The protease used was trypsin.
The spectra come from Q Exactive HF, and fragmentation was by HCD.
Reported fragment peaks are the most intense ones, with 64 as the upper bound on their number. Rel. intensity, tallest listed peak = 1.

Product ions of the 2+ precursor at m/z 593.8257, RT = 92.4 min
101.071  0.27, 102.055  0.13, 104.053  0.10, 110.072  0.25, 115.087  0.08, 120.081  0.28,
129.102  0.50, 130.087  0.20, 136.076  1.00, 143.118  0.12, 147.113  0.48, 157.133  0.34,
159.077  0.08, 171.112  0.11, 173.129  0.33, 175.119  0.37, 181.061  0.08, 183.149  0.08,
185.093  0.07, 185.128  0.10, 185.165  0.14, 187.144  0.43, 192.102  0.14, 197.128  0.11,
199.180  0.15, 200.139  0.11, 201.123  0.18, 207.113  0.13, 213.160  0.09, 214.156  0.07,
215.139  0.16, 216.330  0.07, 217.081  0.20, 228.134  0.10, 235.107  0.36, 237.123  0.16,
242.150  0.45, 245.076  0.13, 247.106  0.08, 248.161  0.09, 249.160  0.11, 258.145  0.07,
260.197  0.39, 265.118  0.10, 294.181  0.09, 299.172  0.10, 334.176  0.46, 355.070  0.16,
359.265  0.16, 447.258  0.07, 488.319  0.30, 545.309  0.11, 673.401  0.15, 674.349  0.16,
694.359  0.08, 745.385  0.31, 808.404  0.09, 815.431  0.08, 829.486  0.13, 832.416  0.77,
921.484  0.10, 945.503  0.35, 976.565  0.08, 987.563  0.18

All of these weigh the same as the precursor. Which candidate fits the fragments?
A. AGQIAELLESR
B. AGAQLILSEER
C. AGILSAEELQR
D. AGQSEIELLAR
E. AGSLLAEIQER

C, i.e. AGILSAEELQR.

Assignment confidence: 99%
Peak annotations:
| m/z | ion |
|---|---|
| 101.071 | a2 |
| 102.055 | E immonium |
| 175.119 | y1 |
| 214.156 | a3 |
| 242.150 | b3 |
| 545.309 | y4 |
| 674.349 | y5 |
| 745.385 | y6 |
| 832.416 | y7 |
| 945.503 | y8 |